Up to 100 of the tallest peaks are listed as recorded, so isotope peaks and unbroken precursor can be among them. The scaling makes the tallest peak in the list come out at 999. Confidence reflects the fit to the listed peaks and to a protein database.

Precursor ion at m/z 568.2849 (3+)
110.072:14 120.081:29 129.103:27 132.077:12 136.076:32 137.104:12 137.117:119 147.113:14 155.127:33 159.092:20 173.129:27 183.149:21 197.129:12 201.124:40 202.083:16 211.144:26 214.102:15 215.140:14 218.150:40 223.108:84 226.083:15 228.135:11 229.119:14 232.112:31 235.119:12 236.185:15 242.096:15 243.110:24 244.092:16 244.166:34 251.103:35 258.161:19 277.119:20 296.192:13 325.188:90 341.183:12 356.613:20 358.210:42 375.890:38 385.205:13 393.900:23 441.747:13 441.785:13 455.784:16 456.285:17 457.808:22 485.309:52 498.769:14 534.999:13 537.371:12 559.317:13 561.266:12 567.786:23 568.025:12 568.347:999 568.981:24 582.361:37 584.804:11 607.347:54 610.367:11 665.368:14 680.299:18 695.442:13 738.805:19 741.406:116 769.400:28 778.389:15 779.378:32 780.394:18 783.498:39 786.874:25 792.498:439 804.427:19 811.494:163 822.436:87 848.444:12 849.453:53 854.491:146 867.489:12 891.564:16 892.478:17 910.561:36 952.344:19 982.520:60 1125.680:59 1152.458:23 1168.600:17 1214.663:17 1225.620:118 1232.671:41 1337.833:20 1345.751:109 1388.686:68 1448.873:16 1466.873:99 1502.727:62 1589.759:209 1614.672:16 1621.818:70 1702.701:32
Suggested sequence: ISNYGWDQSDK[Label:13C(6)15N(2)]FVK[Label:13C(6)15N(2)] (almost certain)
Mods: a heavy SILAC label on K11 and a heavy SILAC label on K14; Formula: C65[13C]12H111N15[15N]4O24; Theoretical neutral mass: 1701.8333 Da; Bonds covered: 9 of 13; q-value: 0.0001; Protein match: Calcyclin-binding protein (CACYBP, Q9HB71); Taxon: Homo sapiens
Ions assigned: 1589.759 (y13); 137.117 (y1-H2O); 1225.620 (y10); 1388.686 (y11); 1502.727 (y12); 982.520 (y8); 201.124 (b2); 155.127 (y1); 136.076 (Imm-Y); 120.081 (Imm-F); 173.129 (a2); 786.874 (y13-NH3^2); 159.092 (Imm-W); 1168.600 (y9); 236.185 (y2-H2O); 537.371 (y4); 867.489 (y7); 584.804 (y9^2)

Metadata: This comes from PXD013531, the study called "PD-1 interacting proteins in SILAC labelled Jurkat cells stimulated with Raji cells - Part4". This sample is of Homo sapiens origin. Sample conditions: strain: Jurkat T cells with heavy-labelled Raji B cells; material: PD-1-OST affinity-purified complexes from cell lysate; extract: Strep-Tactin affinity purification. Protein digestion was performed with trypsin. Acquired on Orbitrap Fusion Lumos. Note that fragments of known charge are reported as if singly charged.